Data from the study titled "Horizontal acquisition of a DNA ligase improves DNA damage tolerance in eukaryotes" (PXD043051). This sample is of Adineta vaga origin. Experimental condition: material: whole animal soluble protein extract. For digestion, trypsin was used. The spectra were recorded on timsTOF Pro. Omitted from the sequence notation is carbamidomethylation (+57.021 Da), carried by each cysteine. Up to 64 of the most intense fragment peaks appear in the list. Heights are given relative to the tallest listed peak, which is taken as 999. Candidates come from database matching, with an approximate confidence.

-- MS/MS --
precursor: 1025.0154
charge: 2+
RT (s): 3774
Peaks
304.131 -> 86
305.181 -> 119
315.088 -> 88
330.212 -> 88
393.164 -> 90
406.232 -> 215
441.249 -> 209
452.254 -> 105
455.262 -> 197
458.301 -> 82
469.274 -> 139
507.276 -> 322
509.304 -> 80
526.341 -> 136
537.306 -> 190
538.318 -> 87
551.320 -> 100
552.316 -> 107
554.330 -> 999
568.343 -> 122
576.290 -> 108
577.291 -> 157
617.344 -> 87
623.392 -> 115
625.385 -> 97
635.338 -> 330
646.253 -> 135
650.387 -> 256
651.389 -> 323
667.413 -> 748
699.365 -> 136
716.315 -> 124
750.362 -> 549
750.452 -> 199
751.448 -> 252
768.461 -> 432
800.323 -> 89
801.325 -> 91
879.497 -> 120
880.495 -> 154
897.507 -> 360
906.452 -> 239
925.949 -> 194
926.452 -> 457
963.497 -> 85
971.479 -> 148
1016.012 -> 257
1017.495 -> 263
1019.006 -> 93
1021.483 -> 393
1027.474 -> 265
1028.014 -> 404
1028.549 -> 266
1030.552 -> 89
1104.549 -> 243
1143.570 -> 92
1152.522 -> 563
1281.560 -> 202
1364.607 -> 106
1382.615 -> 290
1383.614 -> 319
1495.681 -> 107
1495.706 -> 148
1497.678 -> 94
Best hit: VVNQLLTEMDGVDQTTASK - very strong
Theoretical neutral mass: 2048.0096 Da; Precursor mass error: +3.2 ppm; Explained intensity: 63%; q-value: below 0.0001; Measured neutral mass: 2048.016 Da; Order not shown by the fragments: N3-Q4, G11-V12, A17-K19
Peaks accounted for: 305.181 -> y3, 406.232 -> y4, 441.249 -> b4, 455.262 -> int VNQL, 507.276 -> y5, 537.306 -> b5-NH3, 554.330 -> b5, 635.338 -> y6, 650.387 -> b6-NH3, 667.413 -> b6, 750.362 -> y7, 750.452 -> b7-H2O, 751.448 -> b7-NH3, 768.461 -> b7, 879.497 -> b8-H2O, 880.495 -> b8-NH3, 897.507 -> b8, 906.452 -> y9, 925.949 -> y17^2, 1016.012 -> p-H2O^2, 1021.483 -> y10, 1028.549 -> b9, 1143.570 -> b10, 1152.522 -> y11, 1281.560 -> y12, 1364.607 -> y13-H2O, 1382.615 -> y13, 1383.614 -> y13 13C, 1495.706 -> y14